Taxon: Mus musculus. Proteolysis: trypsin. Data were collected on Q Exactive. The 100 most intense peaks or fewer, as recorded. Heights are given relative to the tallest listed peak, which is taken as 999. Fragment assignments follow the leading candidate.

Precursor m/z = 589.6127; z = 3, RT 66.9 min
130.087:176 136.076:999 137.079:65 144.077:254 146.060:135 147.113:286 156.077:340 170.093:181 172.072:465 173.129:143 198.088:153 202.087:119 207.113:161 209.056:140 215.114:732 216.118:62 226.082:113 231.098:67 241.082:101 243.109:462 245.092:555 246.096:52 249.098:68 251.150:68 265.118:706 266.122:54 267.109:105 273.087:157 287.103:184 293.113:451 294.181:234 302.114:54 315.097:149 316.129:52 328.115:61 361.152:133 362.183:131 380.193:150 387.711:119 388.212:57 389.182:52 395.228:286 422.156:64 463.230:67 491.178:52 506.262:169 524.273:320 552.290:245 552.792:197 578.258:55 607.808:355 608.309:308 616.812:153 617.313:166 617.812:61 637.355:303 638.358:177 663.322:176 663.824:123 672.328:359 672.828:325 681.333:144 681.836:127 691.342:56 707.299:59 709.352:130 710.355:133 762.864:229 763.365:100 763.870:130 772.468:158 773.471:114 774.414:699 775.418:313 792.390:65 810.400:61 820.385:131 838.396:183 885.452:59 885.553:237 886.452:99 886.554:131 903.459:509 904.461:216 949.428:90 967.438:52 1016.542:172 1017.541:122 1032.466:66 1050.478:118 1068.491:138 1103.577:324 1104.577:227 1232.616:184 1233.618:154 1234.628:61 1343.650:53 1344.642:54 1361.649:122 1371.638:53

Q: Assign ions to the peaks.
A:
* 147.113 = y1 +K
* 294.181 = y2 +F
* 395.228 = y3 +T
* 524.273 = y4 +E
* 637.355 = y5 +L
* 774.414 = y6 +H
* 387.711 = y6(2+)
* 903.459 = y7 +E
* 1016.542 = y8 +L
* 1103.577 = y9 +S
* 552.290 = y9(2+)
* 1232.616 = y10 +E
* 616.812 = y10(2+)
* 1361.649 = y11 +E
* 681.333 = y11(2+)
* 762.864 = y12(2+) +Y
* 172.072 = b1 +(cam)-N
* 243.109 = b2 +A
* 130.087 = y1-NH3
* 506.262 = y4-H2O
* 885.452 = y7-H2O
* 607.808 = y10-H2O(2+)
* 1343.650 = y11-H2O
* 1344.642 = y11-NH3
* 672.328 = y11-H2O(2+)
* 226.082 = b2-NH3
* 144.077 = a1
* 215.114 = a2
* 231.098 = int ET
* 249.098 = int EH-H2O
* 251.150 = int HL
* 265.118 = int YE-CO
* 267.109 = int EH
* 293.113 = int YE
* 362.183 = int LEH-H2O
* 380.193 = int LEH
* 422.156 = int YEE
* 136.076 = Y immonium
* 137.079 = Y immonium+i
* 216.118 = a2+i
* 266.122 = int YE-CO+i
* 388.212 = y6(2+)+i
* 552.792 = y9(2+)+i
* 608.309 = y10-H2O(2+)+i
* 617.313 = y10(2+)+i
* 617.812 = y10(2+)+2i
* 638.358 = y5+i
* 672.828 = y11-H2O(2+)+i
* 681.836 = y11(2+)+i
* 763.365 = y12(2+)+i
* 763.870 = y12(2+)+2i
* 775.418 = y6+i
* 904.461 = y7+i
* 1017.541 = y8+i
* 1104.577 = y9+i
* 1233.618 = y10+i
* 1234.628 = y10+2i

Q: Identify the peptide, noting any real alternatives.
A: (cam)-NAYEESLEHLETFK - 90%

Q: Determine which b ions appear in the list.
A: b1 and b2.

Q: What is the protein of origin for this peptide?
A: Myosin-6 (Myh6, Q02566), residues 1488 to 1501 (not unique: other genes encoding it, 1).

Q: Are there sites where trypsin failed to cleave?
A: Missed sites: 0.

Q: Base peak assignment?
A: At m/z 136.076 the ion is Y immonium, which denotes the immonium ion of tyrosine.